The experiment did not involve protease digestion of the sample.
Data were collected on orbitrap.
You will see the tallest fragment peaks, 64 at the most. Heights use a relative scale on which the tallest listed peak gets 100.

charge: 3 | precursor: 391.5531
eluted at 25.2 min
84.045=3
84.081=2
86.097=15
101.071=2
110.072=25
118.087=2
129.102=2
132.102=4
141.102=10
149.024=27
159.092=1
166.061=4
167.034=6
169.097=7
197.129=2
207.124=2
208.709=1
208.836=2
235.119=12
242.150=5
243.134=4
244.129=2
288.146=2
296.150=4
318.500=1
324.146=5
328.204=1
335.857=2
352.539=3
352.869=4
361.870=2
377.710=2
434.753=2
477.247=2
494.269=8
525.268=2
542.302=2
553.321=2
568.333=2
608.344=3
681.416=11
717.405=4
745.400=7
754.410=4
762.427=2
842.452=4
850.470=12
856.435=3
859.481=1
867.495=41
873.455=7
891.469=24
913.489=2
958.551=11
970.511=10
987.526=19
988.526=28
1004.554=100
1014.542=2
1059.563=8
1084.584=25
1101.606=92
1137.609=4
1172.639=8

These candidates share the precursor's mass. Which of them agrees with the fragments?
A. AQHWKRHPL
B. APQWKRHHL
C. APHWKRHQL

C
Per candidate, the matched b and y ions number 2 for A, 4 for B and 8 for C.

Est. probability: 99%
Peaks accounted for: 132.102 y1 | 553.321 y4 | 681.416 y5 | 867.495 y6 | 1004.554 y7 | 1101.606 y8 | 169.097 b2 | 913.489 b7 | 242.150 y2-H2O | 243.134 y2-NH3 | 850.470 y6-NH3 | 987.526 y7-NH3 | 494.269 y7-NH3 2+ | 1084.584 y8-NH3 | 288.146 b3-H2O | 141.102 a2 | 1172.639 prec | 207.124 internal-PH-CO | 235.119 internal-PH | 296.150 internal-HW-CO | 324.146 internal-HW | 608.344 internal-HWKR | 842.452 internal-PHWKRH | 84.045 imm(Q-NH3) | 84.081 imm(K-NH3) | 86.097 imm(L/I) | 101.071 imm(Q) | 110.072 imm(H) | 159.092 imm(W)